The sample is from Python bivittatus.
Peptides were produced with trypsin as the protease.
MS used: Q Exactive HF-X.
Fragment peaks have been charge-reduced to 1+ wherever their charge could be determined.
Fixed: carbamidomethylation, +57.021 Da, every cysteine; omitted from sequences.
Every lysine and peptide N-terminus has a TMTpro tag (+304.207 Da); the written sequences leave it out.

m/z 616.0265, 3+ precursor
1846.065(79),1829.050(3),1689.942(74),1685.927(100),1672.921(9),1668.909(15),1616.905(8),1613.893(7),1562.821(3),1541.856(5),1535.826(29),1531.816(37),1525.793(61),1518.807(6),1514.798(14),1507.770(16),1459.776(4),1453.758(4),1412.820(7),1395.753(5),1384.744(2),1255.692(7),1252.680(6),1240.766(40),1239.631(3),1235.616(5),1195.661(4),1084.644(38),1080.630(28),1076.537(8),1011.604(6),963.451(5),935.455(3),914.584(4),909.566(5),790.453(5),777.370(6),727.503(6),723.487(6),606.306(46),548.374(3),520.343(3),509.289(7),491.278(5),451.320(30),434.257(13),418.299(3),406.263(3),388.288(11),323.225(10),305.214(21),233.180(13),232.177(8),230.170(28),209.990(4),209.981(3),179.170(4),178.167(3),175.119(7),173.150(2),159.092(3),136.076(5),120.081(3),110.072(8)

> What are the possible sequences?
EGDGNWKK
ID confidence: very strong, 99%

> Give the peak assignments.
prec: 1846.065
b3: 606.306
y5: 1240.766
y1: 451.320
tag ion: 305.214
b1: 434.257
y7: 1412.820
b5: 777.370
b7: 1395.753
b6: 963.451
b2: 491.278
a1: 406.263
a6: 935.455
immonium W: 159.092

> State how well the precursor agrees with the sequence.
Expected m/z 616.0262; deviation +0.6 ppm.

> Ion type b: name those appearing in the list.
b1, b2, b3, b5, b6 and b7.

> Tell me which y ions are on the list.
y1, y5 and y7.

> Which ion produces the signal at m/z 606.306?
You are looking at b3 at m/z 606.306, which corresponds to the first 3 residues (EGD), charge 1+.